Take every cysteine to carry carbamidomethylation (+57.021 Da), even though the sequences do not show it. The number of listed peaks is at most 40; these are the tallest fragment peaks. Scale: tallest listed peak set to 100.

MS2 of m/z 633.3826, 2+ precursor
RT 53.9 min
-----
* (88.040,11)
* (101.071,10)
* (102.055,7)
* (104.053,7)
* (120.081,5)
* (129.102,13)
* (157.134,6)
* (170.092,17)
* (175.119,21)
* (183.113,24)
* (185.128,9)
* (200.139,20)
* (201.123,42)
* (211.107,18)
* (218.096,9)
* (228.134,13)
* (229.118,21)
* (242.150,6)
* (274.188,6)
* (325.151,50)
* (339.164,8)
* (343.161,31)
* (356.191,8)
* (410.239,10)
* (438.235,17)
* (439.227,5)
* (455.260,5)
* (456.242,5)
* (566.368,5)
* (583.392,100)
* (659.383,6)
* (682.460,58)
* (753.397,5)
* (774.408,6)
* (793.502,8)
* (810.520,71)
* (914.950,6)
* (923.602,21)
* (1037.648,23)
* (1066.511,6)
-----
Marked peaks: 175.119 = y1 +R, 274.188 = y2 +V, 583.392 = y5 +PLV, 682.460 = y6 +V, 810.520 = y7 +Q, 923.602 = y8 +L, 1037.648 = y9 +N, 229.118 = b2 +EV, 343.161 = b3 +N, 456.242 = b4 +L, 566.368 = y5-NH3, 211.107 = b2-H2O, 325.151 = b3-H2O, 438.235 = b4-H2O, 102.055 = a1, 201.123 = a2, 200.139 = int NL-CO, 228.134 = int NL, 242.150 = int LQ, 356.191 = int NLQ, 455.260 = int VNLQ, 101.071 = imm(Q)
Proposed peptides:
1. EVNLQVPLVVR 0.99
Formula: C57H100N16O16 | Error: +0.3 ppm | Intensity explained: 77% | Neutral mass: 1264.751 Da

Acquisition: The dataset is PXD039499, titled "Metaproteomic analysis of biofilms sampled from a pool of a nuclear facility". Recorded for this sample: organism: biofilm bacterial community (Sphingomonas, Caulobacter, Acidovorax); material: biofilm scraped from pool wall; setting: storage pool for radioactive materials in a nuclear facility. The digesting enzyme was trypsin. Tandem mass spectra were obtained on Q Exactive HF.